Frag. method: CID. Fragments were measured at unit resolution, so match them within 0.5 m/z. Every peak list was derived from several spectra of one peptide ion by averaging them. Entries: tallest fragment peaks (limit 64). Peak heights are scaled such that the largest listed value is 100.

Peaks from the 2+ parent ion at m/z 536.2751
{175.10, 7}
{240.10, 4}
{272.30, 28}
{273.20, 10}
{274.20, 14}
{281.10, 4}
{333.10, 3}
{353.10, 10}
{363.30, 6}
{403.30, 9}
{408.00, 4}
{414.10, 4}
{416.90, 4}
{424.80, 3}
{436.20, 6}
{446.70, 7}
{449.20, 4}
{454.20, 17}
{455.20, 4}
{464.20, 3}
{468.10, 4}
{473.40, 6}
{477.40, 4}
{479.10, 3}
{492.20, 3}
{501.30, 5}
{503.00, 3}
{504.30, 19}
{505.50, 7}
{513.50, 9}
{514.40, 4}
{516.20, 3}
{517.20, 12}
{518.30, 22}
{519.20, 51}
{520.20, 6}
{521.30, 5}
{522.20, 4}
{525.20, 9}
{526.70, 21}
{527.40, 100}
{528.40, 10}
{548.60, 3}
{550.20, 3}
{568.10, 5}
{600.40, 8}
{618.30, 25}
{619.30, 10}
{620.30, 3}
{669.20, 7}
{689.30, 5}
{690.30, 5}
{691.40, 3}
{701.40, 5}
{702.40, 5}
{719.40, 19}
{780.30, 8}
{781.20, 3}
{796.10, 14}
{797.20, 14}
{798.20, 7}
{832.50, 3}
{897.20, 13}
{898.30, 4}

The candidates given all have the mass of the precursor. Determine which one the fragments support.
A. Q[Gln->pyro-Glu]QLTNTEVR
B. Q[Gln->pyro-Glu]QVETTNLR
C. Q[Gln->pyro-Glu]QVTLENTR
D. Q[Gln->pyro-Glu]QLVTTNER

The answer is A.

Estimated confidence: near certain, 99%
Explained peaks:
- y_1, 175.10
- y_2, 274.20
- y_3, 403.30
- y_4, 504.30
- y_5, 618.30
- y_6, 719.40
- y_7, 832.50
- b_2, 240.10
- b_3, 353.10
- b_4, 454.20
- y_6-H2O, 701.40
- y_6-NH3, 702.40
- b_4-H2O, 436.20
- b_5-H2O, 550.20
- b_7-H2O, 780.30
- precursor-H2O++, 527.40
- b_4 isotope, 455.20
- y_5 isotope, 619.30
- b_7-H2O isotope, 781.20